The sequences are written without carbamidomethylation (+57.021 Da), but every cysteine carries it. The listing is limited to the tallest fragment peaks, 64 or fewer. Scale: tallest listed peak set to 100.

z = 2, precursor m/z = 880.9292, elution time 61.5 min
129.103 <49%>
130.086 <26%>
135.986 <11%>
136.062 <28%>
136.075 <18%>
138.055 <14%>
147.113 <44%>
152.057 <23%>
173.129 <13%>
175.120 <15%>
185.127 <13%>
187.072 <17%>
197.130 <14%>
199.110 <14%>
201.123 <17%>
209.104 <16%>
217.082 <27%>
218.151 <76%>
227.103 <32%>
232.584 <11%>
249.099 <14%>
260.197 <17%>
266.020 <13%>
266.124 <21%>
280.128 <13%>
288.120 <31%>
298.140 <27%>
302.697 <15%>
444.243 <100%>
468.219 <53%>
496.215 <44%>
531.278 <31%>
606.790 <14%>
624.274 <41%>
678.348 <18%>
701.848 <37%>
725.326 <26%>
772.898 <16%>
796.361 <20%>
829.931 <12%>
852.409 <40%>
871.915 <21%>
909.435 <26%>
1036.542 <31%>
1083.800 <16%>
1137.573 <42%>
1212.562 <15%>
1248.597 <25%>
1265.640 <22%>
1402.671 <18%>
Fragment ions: y1-H2O = 129.103 | y1-NH3 = 130.086 | y1 = 147.113 | AI internal = 185.127 | PE-CO internal = 199.110 | y2-NH3 = 201.123 | AH internal = 209.104 | b2 = 217.082 | y2 = 218.151 | PE internal = 227.103 | HQ internal = 266.124 | PEA-H2O internal = 280.128 | b3 = 288.120 | PEA internal = 298.140 | y4 = 444.243 | a5 = 468.219 | b5 = 496.215 | y5 = 531.278 | b12-H2O++ = 606.790 | b6 = 624.274 | y6 = 678.348 | y13++ = 701.848 | b7 = 725.326 | y15++ = 772.898 | b8 = 796.361 | y8 = 852.409 | precursor-H2O++ = 871.915 | b9 = 909.435 | y10 = 1036.542 | y11 = 1137.573 | b12-H2O = 1212.562 | y12-NH3 = 1248.597 | y12 = 1265.640
Rank 1: SEAAHQTAISSFSPEAK - 99%
PTMs: none; Monoisotopic mass: 1759.8377 Da; Bond coverage: 13 of 16; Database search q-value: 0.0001; From protein: SXP/RAL-2 family protein Ani s 5-like cation-binding domain-containing protein (srlf-34, Q23683); Protein positions: 86-102; Measured neutral mass: 1759.844 Da

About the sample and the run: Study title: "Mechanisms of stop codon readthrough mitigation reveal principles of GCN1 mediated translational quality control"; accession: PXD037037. The study covers Caenorhabditis elegans and Homo sapiens. The digest was prepared with trypsin. The instrument was Q Exactive HF, and the fragmentation method was HCD.